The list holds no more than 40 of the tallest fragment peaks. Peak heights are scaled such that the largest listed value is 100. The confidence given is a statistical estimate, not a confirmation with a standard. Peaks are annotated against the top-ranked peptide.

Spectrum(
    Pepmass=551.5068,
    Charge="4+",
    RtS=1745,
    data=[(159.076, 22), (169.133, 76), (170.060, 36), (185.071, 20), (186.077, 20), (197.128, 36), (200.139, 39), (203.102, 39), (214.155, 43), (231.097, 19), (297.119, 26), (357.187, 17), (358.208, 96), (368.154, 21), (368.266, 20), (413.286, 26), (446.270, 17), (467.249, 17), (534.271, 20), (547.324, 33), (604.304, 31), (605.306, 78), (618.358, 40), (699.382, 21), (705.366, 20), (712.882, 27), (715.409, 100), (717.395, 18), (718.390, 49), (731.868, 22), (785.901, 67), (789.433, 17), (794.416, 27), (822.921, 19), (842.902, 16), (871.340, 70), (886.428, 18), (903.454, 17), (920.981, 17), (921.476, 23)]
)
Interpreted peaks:
y_15 2+: 842.902
y_16 2+ +S: 886.428
b_2 +GT: 159.076
Proposed sequence: GTDASSDTQEAVNRHGAMEVK
Posterior probability: 60%
Observed mass: 2201.998 Da
Likely interfering peptide: EANALAMQQK (2+), giving y_4 534.271, y_5 605.306, y_6 718.390, y_7 789.433

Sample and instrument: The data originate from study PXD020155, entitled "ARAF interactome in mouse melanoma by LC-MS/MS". Sample source (organism): Mus musculus. Proteins were digested with trypsin. Spectra were recorded on Q Exactive HF-X using HCD fragmentation.